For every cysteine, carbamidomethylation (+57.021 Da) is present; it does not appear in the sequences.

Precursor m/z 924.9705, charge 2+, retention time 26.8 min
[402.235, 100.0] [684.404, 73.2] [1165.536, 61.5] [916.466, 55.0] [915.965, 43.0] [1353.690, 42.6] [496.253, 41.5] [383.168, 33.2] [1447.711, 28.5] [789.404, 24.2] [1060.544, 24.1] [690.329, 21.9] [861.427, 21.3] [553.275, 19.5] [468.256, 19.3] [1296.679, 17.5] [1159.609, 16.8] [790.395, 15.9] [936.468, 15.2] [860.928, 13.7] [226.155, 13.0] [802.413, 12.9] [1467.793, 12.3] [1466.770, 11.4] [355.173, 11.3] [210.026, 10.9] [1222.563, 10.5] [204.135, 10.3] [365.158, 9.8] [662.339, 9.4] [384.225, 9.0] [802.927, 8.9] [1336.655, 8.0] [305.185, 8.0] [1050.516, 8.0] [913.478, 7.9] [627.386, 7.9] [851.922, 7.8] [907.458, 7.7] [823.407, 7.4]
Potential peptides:
* SGTHLGHVFNDGPKPTGK, probability 0.99
Calculated monoisotopic mass: 1847.9278 Da
Error: -0.8 ppm
Share of listed intensity explained: 90%
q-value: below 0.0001
Protein: Peptide-methionine (R)-S-oxide reductase (Esi_0075_0020, D7G6H6)
Organism: Ectocarpus siliculosus
Order not fixed by the main ion series: S1-T3, P13-K14
Fragment annotation:
[402.235, 100.0][y4] [684.404, 73.2][y7] [1165.536, 61.5][b11] [916.466, 55.0][p-NH3^2] [915.965, 43.0][p-H2O^2] [1353.690, 42.6][y13] [496.253, 41.5][b5] [383.168, 33.2][b4] [1447.711, 28.5][b14] [789.404, 24.2][b8] [1060.544, 24.1][y10] [690.329, 21.9][b7] [861.427, 21.3][?] [553.275, 19.5][b6] [468.256, 19.3][a5] [1296.679, 17.5][y12] [1159.609, 16.8][y11] [790.395, 15.9][?] [936.468, 15.2][b9] [860.928, 13.7][?] [226.155, 13.0][internal PK] [802.413, 12.9][y15^2] [1467.793, 12.3][?] [1466.770, 11.4][y14] [355.173, 11.3][a4] [210.026, 10.9][?] [1222.563, 10.5][b12] [204.135, 10.3][y2] [365.158, 9.8][b4-H2O] [662.339, 9.4][a7] [384.225, 9.0][y4-H2O] [802.927, 8.9][?] [1336.655, 8.0][y13-NH3] [305.185, 8.0][y3] [1050.516, 8.0][b10] [913.478, 7.9][y9] [627.386, 7.9][y6] [851.922, 7.8][b17^2] [907.458, 7.7][?] [823.407, 7.4][b16^2]

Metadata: Sample species: Ectocarpus siliculosus. Sample details: strain: Ec32; material: histones from isolated nuclei; extract: acid-extracted histones, SDS-PAGE gel band, protease digest. For digestion, trypsin was used. Spectra were acquired by HCD fragmentation; the instrument was Q Exactive HF-X.